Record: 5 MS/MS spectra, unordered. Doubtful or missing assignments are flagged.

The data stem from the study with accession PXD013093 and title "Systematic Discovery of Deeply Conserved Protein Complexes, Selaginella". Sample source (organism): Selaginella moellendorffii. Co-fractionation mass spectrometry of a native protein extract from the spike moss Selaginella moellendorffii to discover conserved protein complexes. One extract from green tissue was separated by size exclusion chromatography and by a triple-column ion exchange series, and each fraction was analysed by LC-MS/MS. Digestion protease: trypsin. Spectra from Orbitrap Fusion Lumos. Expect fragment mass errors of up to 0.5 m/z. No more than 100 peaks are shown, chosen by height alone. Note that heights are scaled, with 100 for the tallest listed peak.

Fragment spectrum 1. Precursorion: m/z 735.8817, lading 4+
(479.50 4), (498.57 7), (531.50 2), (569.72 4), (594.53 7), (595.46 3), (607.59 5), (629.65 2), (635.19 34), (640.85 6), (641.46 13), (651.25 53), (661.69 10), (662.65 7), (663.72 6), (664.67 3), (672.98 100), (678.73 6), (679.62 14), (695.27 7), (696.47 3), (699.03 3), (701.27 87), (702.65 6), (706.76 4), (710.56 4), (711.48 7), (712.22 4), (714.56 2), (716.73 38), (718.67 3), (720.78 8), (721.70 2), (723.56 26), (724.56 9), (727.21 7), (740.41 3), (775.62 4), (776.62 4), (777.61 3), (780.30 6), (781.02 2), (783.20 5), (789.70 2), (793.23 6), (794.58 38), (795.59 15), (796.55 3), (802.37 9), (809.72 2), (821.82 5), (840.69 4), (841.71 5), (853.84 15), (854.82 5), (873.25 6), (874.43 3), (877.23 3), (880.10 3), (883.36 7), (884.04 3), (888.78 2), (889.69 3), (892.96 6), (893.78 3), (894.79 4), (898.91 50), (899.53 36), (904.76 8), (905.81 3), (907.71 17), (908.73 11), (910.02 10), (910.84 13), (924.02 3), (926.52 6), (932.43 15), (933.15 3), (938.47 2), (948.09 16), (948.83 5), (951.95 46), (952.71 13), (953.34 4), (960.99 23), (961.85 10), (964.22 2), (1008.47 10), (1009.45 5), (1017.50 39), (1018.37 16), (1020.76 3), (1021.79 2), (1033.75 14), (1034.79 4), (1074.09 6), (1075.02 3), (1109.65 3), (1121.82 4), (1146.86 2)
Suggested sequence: KVFGDSN(+0.98)LHTITMNFLTILAEDGQFK
Reliability: very low
Other possibilities: KVFGDSNLHTITMN(+0.98)FLTILAEDGQFK (very low)
Neutral mass: 2939.498 Da
Fragment annotation (top candidate): 479.50 y4, 594.53 y5, 595.46 y5 isotope, 641.46 b17^3, 716.73 b19^3, 723.56 y6 or b13^2, 794.58 y7, 795.59 y7 isotope, 907.71 y8, 908.73 y8 isotope, 910.84 b16^2, 932.43 b25^3 or y25-H2O^3, 960.99 b17^2, 1017.50 b18^2, 1020.76 y9, 1021.79 y9 isotope, 1121.82 y10

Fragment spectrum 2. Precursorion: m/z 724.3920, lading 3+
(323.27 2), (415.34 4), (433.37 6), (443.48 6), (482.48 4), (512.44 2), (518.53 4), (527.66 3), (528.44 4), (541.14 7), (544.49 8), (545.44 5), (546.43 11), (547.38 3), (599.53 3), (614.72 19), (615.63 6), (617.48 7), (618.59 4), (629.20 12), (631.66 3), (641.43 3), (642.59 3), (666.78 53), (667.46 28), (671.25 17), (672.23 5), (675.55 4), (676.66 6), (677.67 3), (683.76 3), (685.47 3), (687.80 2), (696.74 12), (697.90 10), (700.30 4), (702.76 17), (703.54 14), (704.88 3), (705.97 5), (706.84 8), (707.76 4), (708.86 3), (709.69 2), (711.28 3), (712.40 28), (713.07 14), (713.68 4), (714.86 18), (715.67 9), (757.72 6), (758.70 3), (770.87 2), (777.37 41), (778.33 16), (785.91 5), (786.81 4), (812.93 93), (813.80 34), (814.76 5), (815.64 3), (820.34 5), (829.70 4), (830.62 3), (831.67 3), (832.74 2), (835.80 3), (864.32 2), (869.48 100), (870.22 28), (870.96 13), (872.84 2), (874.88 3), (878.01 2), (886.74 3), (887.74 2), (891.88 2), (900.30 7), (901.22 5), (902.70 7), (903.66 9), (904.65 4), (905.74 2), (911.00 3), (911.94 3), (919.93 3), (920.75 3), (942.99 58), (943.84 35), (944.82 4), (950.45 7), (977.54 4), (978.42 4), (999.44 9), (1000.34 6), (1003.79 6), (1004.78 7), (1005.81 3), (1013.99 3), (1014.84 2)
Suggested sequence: GDLM(+15.99)LALVLFGHEPTVIEAK picked at isotope +2
Reliability: fairly high
Other possibilities: none
Mods: oxidation on M4; Chemical formula: C99H161N23O29S; Calculated mass: 2168.1551 Da; Neutral mass: 2170.154 Da (M+2 peak); Order taken from the database: G1-D2, L7-V8, F10-E13, P14-K20
Fragment annotation: 546.43 b5, 547.38 b5 isotope, 614.72 y11^2, 666.78 y18^3, 671.25 y12^2, 706.84 b13^2, 712.40 b7-H2O, 777.37 y14^2, 812.93 y15^2, 869.48 y16^2, 942.99 y17^2, 999.44 y18^2

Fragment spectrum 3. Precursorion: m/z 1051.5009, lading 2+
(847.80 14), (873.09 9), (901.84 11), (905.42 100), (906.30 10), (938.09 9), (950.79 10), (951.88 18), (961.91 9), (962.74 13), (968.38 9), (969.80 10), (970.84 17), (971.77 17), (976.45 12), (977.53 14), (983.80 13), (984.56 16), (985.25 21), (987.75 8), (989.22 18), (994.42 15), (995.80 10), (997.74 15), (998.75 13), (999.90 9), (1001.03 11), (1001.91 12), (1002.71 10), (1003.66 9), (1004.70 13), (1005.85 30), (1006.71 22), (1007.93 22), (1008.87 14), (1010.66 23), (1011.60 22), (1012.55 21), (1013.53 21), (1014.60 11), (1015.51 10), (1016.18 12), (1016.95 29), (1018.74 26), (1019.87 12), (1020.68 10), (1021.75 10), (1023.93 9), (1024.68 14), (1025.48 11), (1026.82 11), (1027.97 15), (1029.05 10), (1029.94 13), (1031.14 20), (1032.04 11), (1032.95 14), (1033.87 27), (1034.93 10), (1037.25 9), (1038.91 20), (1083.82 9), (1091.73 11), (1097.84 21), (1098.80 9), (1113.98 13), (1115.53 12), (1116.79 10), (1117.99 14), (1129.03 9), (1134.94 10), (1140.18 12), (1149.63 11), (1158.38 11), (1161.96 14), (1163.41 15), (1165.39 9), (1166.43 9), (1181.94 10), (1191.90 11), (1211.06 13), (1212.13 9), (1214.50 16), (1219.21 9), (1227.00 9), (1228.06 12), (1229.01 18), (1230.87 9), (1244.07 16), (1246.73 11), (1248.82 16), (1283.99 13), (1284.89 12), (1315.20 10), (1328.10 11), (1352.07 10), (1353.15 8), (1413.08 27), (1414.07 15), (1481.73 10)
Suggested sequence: YEPVAEEWSYSAWTAALK picked at isotope +1
Reliability: low
Other possibilities: none
Neutral mass: 2100.987 Da (M+1 peak)
Fragment annotation: 847.80 y8, 905.42 y16^2, 1004.70 b8, 1010.66 y9, 1091.73 b9, 1097.84 y10, 1098.80 y10 isotope, 1283.99 y11, 1284.89 y11 isotope

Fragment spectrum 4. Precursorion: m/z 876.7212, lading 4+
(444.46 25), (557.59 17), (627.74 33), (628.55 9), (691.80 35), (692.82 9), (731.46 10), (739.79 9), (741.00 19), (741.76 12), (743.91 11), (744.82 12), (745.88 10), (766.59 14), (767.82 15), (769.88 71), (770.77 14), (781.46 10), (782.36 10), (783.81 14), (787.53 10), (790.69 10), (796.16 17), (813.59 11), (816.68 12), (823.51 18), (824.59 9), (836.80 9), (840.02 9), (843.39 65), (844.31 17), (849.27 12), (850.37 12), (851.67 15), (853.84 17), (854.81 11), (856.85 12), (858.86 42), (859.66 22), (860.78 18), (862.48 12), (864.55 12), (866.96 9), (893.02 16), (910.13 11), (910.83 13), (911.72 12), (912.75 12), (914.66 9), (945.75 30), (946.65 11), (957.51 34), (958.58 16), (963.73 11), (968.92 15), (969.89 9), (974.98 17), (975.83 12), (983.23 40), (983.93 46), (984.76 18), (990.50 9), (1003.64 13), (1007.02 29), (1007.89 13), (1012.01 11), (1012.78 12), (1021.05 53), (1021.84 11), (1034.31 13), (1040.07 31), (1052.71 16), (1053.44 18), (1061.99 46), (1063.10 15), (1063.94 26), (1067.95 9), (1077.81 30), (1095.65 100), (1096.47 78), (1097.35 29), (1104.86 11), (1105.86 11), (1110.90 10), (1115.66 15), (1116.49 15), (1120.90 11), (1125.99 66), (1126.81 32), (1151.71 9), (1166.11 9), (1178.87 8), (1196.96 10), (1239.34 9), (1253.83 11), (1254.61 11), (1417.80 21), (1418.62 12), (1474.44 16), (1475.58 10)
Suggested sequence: FKLDDESEAETILVEVFGVKPELDELIGLVR picked at isotope +1
Reliability: fairly high
Other possibilities: none
Mods: none; Chemical formula: C159H256N36O52; Calculated mass: 3501.8494 Da; Neutral mass: 3502.856 Da (M+1 peak); Order taken from the database: F1-V14, E15-V16, P21-L23, D24-I27, G28-R31
Fragment annotation: 444.46 y4, 796.16 b14^2, 843.39 y15^2, 910.13 b16^2, 914.66 y8, 957.51 y17^2, 983.93 b17^2, 1012.01 b18^2, 1061.99 b19^2, 1125.99 b20^2, 1253.83 y11

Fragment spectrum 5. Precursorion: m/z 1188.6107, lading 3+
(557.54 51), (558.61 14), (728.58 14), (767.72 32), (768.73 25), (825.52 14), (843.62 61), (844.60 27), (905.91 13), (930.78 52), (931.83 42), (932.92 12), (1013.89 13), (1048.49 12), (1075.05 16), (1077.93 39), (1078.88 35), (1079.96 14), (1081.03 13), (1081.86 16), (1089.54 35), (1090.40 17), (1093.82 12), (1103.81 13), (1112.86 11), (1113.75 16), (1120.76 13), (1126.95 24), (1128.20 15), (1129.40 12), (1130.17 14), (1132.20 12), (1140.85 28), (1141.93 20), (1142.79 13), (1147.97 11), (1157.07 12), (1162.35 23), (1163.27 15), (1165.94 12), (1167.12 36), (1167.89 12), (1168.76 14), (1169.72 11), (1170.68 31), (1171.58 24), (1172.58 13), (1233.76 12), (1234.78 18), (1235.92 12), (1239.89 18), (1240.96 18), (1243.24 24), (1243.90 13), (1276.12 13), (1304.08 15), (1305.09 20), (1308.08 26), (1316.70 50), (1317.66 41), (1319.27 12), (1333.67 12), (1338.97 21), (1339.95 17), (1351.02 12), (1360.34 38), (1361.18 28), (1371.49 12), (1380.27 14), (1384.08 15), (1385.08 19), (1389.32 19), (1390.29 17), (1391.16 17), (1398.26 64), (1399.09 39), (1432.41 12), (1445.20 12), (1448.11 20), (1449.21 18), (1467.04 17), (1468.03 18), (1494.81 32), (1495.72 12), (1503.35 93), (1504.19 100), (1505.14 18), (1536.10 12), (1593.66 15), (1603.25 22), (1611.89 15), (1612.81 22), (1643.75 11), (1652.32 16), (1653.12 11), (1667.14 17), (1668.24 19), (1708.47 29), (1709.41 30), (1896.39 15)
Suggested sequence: RDDDILDPAEVVQ(+0.98)SLSTGDSGSLLM(+15.99)YPIPTVIK picked at isotope +2
Reliability: medium
Other possibilities: RDDDILDPAEVVQSLSTGDSGSLLM(+15.99)YPIPTVIK picked at isotope +3 (very low)
Neutral mass: 3562.810 Da (M+2 peak)
Fragment annotation (top candidate): 557.54 y5, 558.61 y5 isotope, 728.58 b6, 767.72 y7, 843.62 b7, 844.60 b7 isotope, 930.78 y8, 1048.49 y20^2, 1077.93 y9, 1112.86 y21^2, 1130.17 b22^2, 1140.85 b10, 1141.93 b10 isotope, 1162.35 y22^2, 1239.89 b11, 1243.24 b24^2, 1304.08 y11, 1316.70 b25^2, 1338.97 b12, 1339.95 b12 isotope, 1360.34 y26^2, 1389.32 b26-H2O^2, 1398.26 b26^2, 1448.11 y13, 1449.21 y13 isotope, 1468.03 b13, 1503.35 b28^2, 1593.66 b30-H2O^2, 1708.47 b32^2